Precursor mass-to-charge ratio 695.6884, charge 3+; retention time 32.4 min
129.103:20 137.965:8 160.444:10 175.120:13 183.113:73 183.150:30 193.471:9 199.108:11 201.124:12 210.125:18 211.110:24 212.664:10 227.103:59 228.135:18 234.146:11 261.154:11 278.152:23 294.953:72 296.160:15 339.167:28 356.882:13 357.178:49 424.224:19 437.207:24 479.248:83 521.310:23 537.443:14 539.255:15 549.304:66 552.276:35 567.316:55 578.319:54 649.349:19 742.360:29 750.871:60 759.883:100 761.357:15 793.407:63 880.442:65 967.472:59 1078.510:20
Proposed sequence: QVEPLPPTQQSSGSAVGTSSK (0.99)
Calculated monoisotopic mass: 2084.0386 Da | Mass error: +2.3 ppm | Matched intensity: 74% | Bond coverage: 10 of 20 | From protein: Prostacyclin receptor (PTGIR, P43119) | Protein's organism: Homo sapiens
Peaks accounted for: y2 = 234.146, y5 = 479.248, y6 = 578.319, y7 = 649.349, y9 = 793.407, y10 = 880.442, y11 = 967.472, y16^2+ = 759.883, b2 = 228.135, b3 = 357.178, b5 = 567.316, y1-18 = 129.103, y12-17 = 1078.510, y16-18^2+ = 750.871, b2-18 = 210.125, b2-17 = 211.110, b3-18 = 339.167, b4-17 = 437.207, b5-18 = 549.304, internal PT = 199.108, internal EP = 227.103, internal PPT-18 = 278.152, internal PPT = 296.160, internal PPTQ = 424.224, internal PPTQQ = 552.276

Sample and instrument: Sample source (organism): Homo sapiens. Fragmentation technique: HCD.